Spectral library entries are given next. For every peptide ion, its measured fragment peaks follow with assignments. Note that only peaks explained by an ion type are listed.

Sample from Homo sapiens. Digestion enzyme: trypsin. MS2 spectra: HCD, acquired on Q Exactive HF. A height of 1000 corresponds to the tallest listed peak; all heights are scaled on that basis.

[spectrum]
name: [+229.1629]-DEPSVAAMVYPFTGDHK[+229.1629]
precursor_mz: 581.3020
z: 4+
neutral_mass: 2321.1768
| m/z (Th) | Abundance | annotation |
| :-: | :-: | :-: |
| 658.325 | 1000 | b(4) |
| 640.314 | 996 | b(4)-H2O |
| 513.335 | 994 | y(2) |
| 474.240 | 800 | b(2) |
| 376.276 | 728 | y(1) |
| 757.393 | 677 | b(5) |
| 515.780 | 625 | y(7) 2+ |
| 136.076 | 594 | Imm-Y |
| 230.170 | 500 | whole tag |
| 828.430 | 466 | b(6) |
| 217.134 | 395 | int(PF-CO) |
| 786.431 | 395 | y(5) |
| 685.383 | 372 | y(4) |
| 729.398 | 367 | a(5) |
| 393.719 | 348 | y(5) 2+ |
| 630.330 | 337 | a(4) |
| 899.467 | 336 | b(7) |
| 345.197 | 328 | b(1) |
| 1030.555 | 296 | y(7) |
| 203.121 | 287 | int(MV-CO) |
| 120.081 | 265 | Imm-F |
| 467.253 | 256 | y(6) 2+ |
| 245.129 | 250 | int(PF) |
| 203.085 | 229 | int(AM) |
| 933.500 | 205 | y(6) |
| 257.171 | 199 | y(2) 2+ |
| 446.245 | 189 | a(2) |
| 110.072 | 177 | Imm-H |
| 175.090 | 166 | int(AM-CO) |
| 384.714 | 150 | y(5)-H2O 2+ |
| 571.293 | 148 | b(3) |
| 343.195 | 139 | y(4) 2+ |
| 597.312 | 117 | y(8) 2+ |
| 628.362 | 115 | y(3) |
| 274.122 | 110 | int(AAM) |
| 739.383 | 106 | b(5)-H2O |
| 261.123 | 99 | int(YP) |
| 231.116 | 97 | int(MV) |
| 233.129 | 94 | int(YP-CO) |
| 506.775 | 92 | y(7)-H2O 2+ |
| 346.176 | 85 | int(PFT) |
| 518.225 | 81 | int(PFTGD) |
| 302.153 | 79 | int(AMV) |
Certainty: very high

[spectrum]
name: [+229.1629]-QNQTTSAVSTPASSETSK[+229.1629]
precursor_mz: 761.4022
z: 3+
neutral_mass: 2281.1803
| m/z (Th) | Abundance | annotation |
| :-: | :-: | :-: |
| 1035.552 | 1000 | y(8) |
| 960.494 | 988 | b(7) |
| 564.355 | 952 | y(3) |
| 889.457 | 717 | b(6) |
| 600.330 | 701 | b(3) |
| 463.307 | 682 | y(2) |
| 867.461 | 655 | y(6) |
| 230.170 | 632 | whole tag |
| 871.446 | 540 | b(6)-H2O |
| 376.275 | 522 | y(1) |
| 701.377 | 517 | b(4) |
| 169.097 | 491 | int(PA) |
| 780.429 | 483 | y(5) |
| 802.425 | 404 | b(5) |
| 942.484 | 373 | b(7)-H2O |
| 141.102 | 360 | int(PA-CO) |
| 1059.563 | 349 | b(8) |
| 693.398 | 341 | y(4) |
| 938.498 | 296 | y(7) |
| 472.271 | 281 | b(2) |
| 256.129 | 264 | int(PAS) |
| 932.500 | 251 | a(7) |
| 1128.584 | 229 | b(9)-H2O |
| 358.229 | 227 | b(1) |
| 784.415 | 163 | b(5)-H2O |
| 1017.541 | 149 | y(8)-H2O |
| 1146.594 | 145 | b(9) |
| 861.462 | 144 | a(6) |
| 572.335 | 133 | a(3) |
| 683.367 | 131 | b(4)-H2O |
| 849.451 | 119 | y(6)-H2O |
| 1223.631 | 118 | y(10) |
| 675.387 | 116 | y(4)-H2O |
| 159.076 | 113 | int(SA) |
| 673.383 | 98 | a(4) |
| 1229.633 | 93 | b(10)-H2O |
| 238.118 | 80 | int(PAS-H2O) |
| 270.145 | 76 | int(TPA) |
| 774.431 | 74 | a(5) |
Certainty: very high

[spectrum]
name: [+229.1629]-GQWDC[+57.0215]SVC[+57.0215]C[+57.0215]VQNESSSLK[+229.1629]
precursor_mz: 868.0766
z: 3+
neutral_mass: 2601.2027
| m/z (Th) | Abundance | annotation |
| :-: | :-: | :-: |
| 376.276 | 1000 | y(1) |
| 716.357 | 835 | b(4) |
| 230.170 | 765 | whole tag |
| 963.420 | 674 | b(6) |
| 750.456 | 628 | y(5) |
| 945.410 | 478 | b(6)-H2O |
| 133.043 | 464 | Imm-C(cam) |
| 489.360 | 410 | y(2) |
| 1062.488 | 399 | b(7) |
| 576.392 | 390 | y(3) |
| 663.424 | 388 | y(4) |
| 415.250 | 358 | b(2) |
| 876.387 | 321 | b(5) |
| 993.542 | 285 | y(7) |
| 601.330 | 281 | b(3) |
| 935.425 | 265 | y(14)-NH3 2+ |
| 1034.493 | 264 | a(7) |
| 879.499 | 234 | y(6) |
| 232.111 | 225 | int(VC[+57.0215]-CO) |
| 226.082 | 180 | int(NE-H2O) |
| 321.068 | 179 | int(C[+57.0215]C[+57.0215]) |
| 1222.520 | 171 | b(8) |
| 244.093 | 135 | int(NE) |
| 848.394 | 132 | a(5) |
| 420.137 | 122 | int(VC[+57.0215]C[+57.0215]) |
| 861.487 | 106 | y(6)-H2O |
| 1044.476 | 102 | b(7)-H2O |
| 1121.602 | 100 | y(8) |
| 573.334 | 100 | a(3) |
| 260.106 | 99 | int(VC[+57.0215]) |
| 1194.523 | 92 | a(8) |
| 1104.575 | 84 | y(8)-NH3 |
| 287.191 | 78 | b(1) |
| 387.255 | 75 | a(2) |
| 302.114 | 70 | int(WD) |
| 243.109 | 68 | int(QN) |
| 976.518 | 65 | y(7)-NH3 |
Certainty: very high

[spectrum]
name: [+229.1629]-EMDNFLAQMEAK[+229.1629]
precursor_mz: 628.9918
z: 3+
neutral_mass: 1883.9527
| m/z (Th) | Abundance | annotation |
| :-: | :-: | :-: |
| 719.323 | 1000 | b(4) |
| 866.392 | 744 | b(5) |
| 120.081 | 690 | Imm-F |
| 605.280 | 476 | b(3) |
| 447.313 | 462 | y(2) |
| 838.397 | 405 | a(5) |
| 376.276 | 370 | y(1) |
| 576.356 | 353 | y(3) |
| 230.170 | 277 | whole tag |
| 707.396 | 240 | y(4) |
| 979.476 | 131 | b(6) |
| 359.213 | 128 | b(1) |
| 490.253 | 108 | b(2) |
| 691.328 | 95 | a(4) |
| 200.103 | 93 | int(AQ) |
| 558.345 | 88 | y(3)-H2O |
| 1050.513 | 77 | b(7) |
| 818.427 | 74 | y(5)-NH3 |
| 906.492 | 60 | y(6) |
| 835.454 | 51 | y(5) |
| 951.480 | 48 | a(6) |
| 233.095 | 33 | int(ME-CO) |
| 331.218 | 33 | a(1) |
| 157.134 | 30 | int(LA-CO) |
| 185.128 | 28 | int(LA) |
| 243.080 | 28 | int(ME-H2O) |
| 409.225 | 27 | y(5)-H2O 2+ |
| 702.294 | 26 | b(4)-NH3 |
| 817.445 | 22 | y(5)-H2O |
| 261.090 | 22 | int(ME) |
| 462.258 | 18 | a(2) |
| 848.382 | 16 | b(5)-H2O |
Certainty: very high

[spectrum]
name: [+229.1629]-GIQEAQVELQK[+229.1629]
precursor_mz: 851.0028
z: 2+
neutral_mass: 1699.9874
| m/z (Th) | Abundance | annotation |
| :-: | :-: | :-: |
| 230.170 | 1000 | whole tag |
| 287.192 | 427 | b(1) |
| 856.472 | 400 | b(6) |
| 376.276 | 392 | y(1) |
| 657.377 | 368 | b(4) |
| 528.335 | 314 | b(3) |
| 372.281 | 313 | a(2) |
| 400.276 | 285 | b(2) |
| 728.415 | 247 | b(5) |
| 504.334 | 230 | y(2) |
| 1084.583 | 224 | b(8) |
| 617.418 | 209 | y(3) |
| 629.382 | 192 | a(4) |
| 955.539 | 163 | b(7) |
| 746.463 | 162 | y(4) |
| 828.477 | 106 | a(6) |
| 845.529 | 98 | y(5) |
| 1044.625 | 90 | y(7) |
| 500.340 | 87 | a(3) |
| 259.197 | 76 | a(1) |
| 1197.669 | 76 | b(9) |
| 700.419 | 71 | a(5) |
| 487.308 | 66 | y(2)-NH3 |
| 329.145 | 59 | int(QEA) |
| 1326.727 | 42 | b(10) M+1 |
| 927.547 | 40 | a(7) |
| 728.451 | 38 | y(4)-H2O |
| 311.135 | 36 | int(QEA-H2O) |
| 1325.728 | 34 | b(10) |
| 200.103 | 33 | int(AQ) |
| 974.594 | 31 | y(6) M+1 |
| 973.591 | 30 | y(6) |
| 1056.591 | 29 | a(8) |
| 842.495 | 28 | p-NH3 2+ |
| 242.150 | 27 | int(IQ) |
| 1173.670 | 27 | y(8) |
| 258.109 | 25 | int(QE) |
| 1067.563 | 25 | b(8)-NH3 |
Certainty: very high